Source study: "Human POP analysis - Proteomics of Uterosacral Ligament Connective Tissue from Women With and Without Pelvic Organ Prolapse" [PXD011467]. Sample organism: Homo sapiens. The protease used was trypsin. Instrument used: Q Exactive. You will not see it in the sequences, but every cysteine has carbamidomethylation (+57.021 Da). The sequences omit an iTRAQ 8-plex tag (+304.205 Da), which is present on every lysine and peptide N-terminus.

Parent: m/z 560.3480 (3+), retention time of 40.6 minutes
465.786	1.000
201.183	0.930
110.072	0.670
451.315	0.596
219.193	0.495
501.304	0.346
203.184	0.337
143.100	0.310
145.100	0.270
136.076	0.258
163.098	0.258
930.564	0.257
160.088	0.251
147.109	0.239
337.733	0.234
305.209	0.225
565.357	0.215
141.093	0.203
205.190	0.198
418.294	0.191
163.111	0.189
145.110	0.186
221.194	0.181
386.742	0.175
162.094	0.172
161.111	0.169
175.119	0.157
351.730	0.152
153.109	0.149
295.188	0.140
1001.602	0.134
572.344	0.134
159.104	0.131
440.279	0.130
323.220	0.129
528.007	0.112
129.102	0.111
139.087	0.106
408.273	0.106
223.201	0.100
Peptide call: RQIIDAINK 99%
Modified residues: only the fixed ones
Monoisotopic mass: 1678.0351 Da
Precursor error: -7.7 ppm
Intensity explained: 32%
Bond coverage: 7 of 8
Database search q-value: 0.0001
Protein: Collagen alpha-3(VI) chain (COL6A3, P12111)
Location: 1700-1708
Neutral mass: 1678.022 Da
What each peak is:
m/z 295.188: b2^2
m/z 305.209: cleaved tag
m/z 351.730: b3^2
m/z 408.273: b4^2
m/z 451.315: y1
m/z 465.786: b5^2
m/z 501.304: b6^2
m/z 565.357: y2
m/z 572.344: b2-NH3
m/z 930.564: b5
m/z 1001.602: b6